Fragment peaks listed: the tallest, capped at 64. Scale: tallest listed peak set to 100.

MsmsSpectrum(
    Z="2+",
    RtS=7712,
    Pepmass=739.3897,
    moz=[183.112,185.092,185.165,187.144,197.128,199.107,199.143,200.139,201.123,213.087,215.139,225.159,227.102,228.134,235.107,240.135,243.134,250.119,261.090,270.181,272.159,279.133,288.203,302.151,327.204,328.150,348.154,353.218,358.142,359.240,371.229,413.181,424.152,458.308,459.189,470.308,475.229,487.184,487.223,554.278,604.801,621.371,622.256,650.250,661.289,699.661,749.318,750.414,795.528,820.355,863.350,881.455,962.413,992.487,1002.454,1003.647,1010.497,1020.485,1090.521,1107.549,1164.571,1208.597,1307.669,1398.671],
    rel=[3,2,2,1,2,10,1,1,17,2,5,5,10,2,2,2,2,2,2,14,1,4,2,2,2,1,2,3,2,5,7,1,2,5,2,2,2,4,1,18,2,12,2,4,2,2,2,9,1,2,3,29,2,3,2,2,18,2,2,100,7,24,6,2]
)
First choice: GIVTPEMEYVAIR
Estimated probability: 0.99
Modified residues: none; Chemical formula: C66H108N16O20S; Theoretical neutral mass: 1476.7647 Da; Explained intensity: 81%; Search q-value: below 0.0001; Protein: Phosphomethylpyrimidine synthase (thiC, Q8KCH9); Protein positions: 121-133; Observed mass: 1476.765 Da; Stretches of unproven order: G1-I2, I12-R13
Fragment annotation: 1107.549 y9, 881.455 y7, 1208.597 y10, 1010.497 y8, 554.278 y9++, 201.123 internal-VT, 270.181 b3, 621.371 y5, 227.102 internal-PE, 199.107 internal-TP, 750.414 y6, 371.229 b4, 1307.669 y11, 458.308 y4, 359.240 y3, 487.184 internal-PEME, 650.250 internal-PEMEY, 992.487 y8-H2O, 183.112 internal-VT-H2O, 353.218 b4-H2O, 749.318 internal-PEMEYV, 288.203 y2, 1002.454 b9-H2O, 1090.521 y9-NH3, 358.142 internal-PEM, 424.152 internal-MEY, 459.189 internal-TPEM, 604.801 y10++, 261.090 internal-EM, 328.150 internal-TPE

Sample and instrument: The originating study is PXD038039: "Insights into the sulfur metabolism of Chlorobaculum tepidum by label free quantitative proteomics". This sample is of Chlorobaculum tepidum TLS origin. Digestion: trypsin. Dissociation method: HCD.